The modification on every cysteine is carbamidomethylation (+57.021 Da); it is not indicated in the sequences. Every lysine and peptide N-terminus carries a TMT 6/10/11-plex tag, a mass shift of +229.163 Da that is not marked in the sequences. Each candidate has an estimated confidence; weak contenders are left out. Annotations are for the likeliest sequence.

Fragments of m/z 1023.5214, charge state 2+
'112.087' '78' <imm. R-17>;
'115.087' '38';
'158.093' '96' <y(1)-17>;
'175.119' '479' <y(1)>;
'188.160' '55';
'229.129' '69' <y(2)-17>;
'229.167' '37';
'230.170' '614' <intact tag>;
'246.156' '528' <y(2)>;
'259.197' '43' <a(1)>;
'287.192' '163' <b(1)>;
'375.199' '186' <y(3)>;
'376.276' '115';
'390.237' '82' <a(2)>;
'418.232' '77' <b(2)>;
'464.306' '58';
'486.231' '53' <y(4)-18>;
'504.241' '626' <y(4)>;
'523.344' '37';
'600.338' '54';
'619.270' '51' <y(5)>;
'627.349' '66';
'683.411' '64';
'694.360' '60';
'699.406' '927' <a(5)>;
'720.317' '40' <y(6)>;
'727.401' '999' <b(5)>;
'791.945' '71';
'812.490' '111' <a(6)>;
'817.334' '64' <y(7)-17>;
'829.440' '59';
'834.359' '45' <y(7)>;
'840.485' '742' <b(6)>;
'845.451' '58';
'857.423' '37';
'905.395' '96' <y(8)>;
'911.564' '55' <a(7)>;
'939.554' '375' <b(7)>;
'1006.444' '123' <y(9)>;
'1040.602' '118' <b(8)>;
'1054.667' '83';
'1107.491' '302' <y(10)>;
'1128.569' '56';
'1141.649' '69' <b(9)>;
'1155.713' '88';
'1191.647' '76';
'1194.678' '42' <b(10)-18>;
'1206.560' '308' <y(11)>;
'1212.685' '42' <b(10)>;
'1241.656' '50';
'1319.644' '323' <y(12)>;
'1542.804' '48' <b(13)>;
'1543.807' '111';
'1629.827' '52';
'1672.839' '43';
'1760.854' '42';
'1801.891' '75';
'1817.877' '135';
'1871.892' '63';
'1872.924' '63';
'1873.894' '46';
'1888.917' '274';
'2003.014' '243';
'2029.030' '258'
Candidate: GMD[-18.0106]IVIVTTANTDEEAR (confidence 85%)
Modifications: dehydration on D3 | Theoretical neutral mass: 2045.0302 Da | Mass error: -1.0 ppm | Matched intensity: 76% | From protein: Large ribosomal subunit protein uL5 (rplE, Q99S33)

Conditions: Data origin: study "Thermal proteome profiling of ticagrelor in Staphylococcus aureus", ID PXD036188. Species sampled: Staphylococcus aureus. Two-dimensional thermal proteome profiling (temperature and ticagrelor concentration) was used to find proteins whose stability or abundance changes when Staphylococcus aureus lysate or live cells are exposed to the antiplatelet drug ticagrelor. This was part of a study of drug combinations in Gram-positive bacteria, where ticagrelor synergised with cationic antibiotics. The sample: tmt mix: ticagrelor doses and temperatures (2D thermal proteome profiling). The sample was digested using trypsin. Which instrument? Q Exactive.